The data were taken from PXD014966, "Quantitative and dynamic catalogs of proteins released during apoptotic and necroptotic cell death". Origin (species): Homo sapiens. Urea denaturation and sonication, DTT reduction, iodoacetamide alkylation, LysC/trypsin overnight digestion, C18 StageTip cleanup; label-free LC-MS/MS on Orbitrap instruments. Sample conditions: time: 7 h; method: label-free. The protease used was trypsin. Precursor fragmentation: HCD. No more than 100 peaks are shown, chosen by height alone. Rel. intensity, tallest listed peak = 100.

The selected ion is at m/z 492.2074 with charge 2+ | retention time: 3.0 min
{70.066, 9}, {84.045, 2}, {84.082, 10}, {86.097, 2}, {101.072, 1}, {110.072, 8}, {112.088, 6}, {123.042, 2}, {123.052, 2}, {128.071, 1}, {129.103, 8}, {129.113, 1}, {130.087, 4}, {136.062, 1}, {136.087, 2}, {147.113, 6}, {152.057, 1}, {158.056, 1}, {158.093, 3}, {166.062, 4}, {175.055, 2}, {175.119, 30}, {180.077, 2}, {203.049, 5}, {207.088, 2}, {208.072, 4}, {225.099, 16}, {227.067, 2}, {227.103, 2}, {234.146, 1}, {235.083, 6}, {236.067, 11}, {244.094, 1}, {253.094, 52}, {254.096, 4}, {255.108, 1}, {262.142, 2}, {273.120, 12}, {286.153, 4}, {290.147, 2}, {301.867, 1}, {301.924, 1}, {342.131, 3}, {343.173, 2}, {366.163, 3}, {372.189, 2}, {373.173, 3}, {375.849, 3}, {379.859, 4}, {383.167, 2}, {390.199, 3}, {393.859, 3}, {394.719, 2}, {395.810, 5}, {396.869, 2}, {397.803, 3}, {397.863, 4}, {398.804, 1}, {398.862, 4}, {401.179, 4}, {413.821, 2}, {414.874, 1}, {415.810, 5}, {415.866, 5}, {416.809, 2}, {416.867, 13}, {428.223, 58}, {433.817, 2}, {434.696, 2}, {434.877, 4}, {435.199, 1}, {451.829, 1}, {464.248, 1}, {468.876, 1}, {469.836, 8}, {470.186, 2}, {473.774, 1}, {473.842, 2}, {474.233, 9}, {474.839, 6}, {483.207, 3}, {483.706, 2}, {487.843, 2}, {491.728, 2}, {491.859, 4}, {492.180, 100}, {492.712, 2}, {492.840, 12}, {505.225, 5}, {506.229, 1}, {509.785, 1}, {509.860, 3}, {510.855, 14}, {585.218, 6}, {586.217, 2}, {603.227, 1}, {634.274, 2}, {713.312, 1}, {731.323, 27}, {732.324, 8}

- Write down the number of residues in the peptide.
  The peptide has 8 residues.

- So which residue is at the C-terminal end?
  It is lysine (K).

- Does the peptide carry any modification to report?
  Nope.

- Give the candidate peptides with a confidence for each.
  {"DHPEDQDK": 0.99}

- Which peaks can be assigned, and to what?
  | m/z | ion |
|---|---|
| 147.113 | y1 |
| 262.142 | y2 |
| 390.199 | y3 |
| 505.225 | y4 |
| 634.274 | y5 |
| 731.323 | y6 |
| 366.163 | y6++ |
| 434.696 | y7++ |
| 253.094 | b2 |
| 129.103 | y1-H2O |
| 130.087 | y1-NH3 |
| 372.189 | y3-H2O |
| 373.173 | y3-NH3 |
| 713.312 | y6-H2O |
| 235.083 | b2-H2O |
| 225.099 | a2 |
| 483.207 | precursor-H2O++ |
| 342.131 | int. PED |
| 470.186 | int. PEDQ |
| 585.218 | int. PEDQD |
| 70.066 | imm P |
| 84.045 | imm E-H2O |
| 84.082 | imm K-NH3 |
| 101.072 | imm Q |
| 110.072 | imm H |
| 254.096 | b2 M+1 |
| 435.199 | y7++ M+1 |
| 483.706 | precursor-H2O++ M+1 |
| 506.229 | y4 M+1 |
| 586.217 | int. PEDQD M+1 |
| 732.324 | y6 M+1 |

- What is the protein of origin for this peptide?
  Dedicator of cytokinesis protein 2 (DOCK2, Q92608), residues 1558 to 1565.

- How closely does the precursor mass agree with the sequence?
  The m/z calculates to 492.2069, so the error is +1.1 ppm.

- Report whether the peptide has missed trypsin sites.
  There are none.